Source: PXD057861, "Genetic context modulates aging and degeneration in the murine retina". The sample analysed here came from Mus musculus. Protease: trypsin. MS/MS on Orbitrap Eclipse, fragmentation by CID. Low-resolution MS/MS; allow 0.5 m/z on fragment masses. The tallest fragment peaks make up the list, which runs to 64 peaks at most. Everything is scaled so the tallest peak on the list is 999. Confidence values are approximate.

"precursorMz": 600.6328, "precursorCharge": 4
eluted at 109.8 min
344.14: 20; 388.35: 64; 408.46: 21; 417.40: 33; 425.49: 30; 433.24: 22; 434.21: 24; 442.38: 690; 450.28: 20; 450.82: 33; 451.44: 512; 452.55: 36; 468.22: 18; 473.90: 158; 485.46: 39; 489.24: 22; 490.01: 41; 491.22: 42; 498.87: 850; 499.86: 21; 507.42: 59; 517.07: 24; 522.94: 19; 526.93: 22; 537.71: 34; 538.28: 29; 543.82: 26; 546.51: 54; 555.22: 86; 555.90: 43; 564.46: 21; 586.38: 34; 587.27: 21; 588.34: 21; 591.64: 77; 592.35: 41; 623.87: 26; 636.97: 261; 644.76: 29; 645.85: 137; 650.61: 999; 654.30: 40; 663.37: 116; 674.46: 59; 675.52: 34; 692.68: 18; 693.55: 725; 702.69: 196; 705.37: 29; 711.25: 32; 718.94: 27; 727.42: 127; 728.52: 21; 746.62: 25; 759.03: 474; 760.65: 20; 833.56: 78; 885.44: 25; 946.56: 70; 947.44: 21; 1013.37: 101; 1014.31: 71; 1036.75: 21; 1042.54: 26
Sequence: [TMTpro]-SVLTQLQESLLK[TMTpro]K[TMTpro]
Assignment confidence: 99%
Competing matches: none
Theoretical neutral mass: 2398.4981 Da; Precursor error: +1.7 ppm; Bond coverage: 9 of 12; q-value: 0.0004; From protein: S-arrestin (Sag, P20443); Residues: 99-111; Protein's organism: Mus musculus; Measured neutral mass: 2398.502 Da; Cleavage: one end was not made by the enzyme; Residues the ladder does not order: S1-V2, L3-T4, E8-S9
Annotation: {"y2++": 442.38, "y1": 451.44, "y1 iso1": 452.55, "b6++": 473.90, "b2": 491.22, "y3++": 498.87, "y4++": 555.22, "b3-H2O": 586.38, "b9-H2O++": 636.97, "b9++": 645.85, "y6++": 663.37, "b10-H2O++": 693.55, "b10++": 702.69, "b4": 705.37, "y7++": 727.42, "b11++": 759.03, "b5": 833.56, "b6": 946.56, "b6 iso1": 947.44}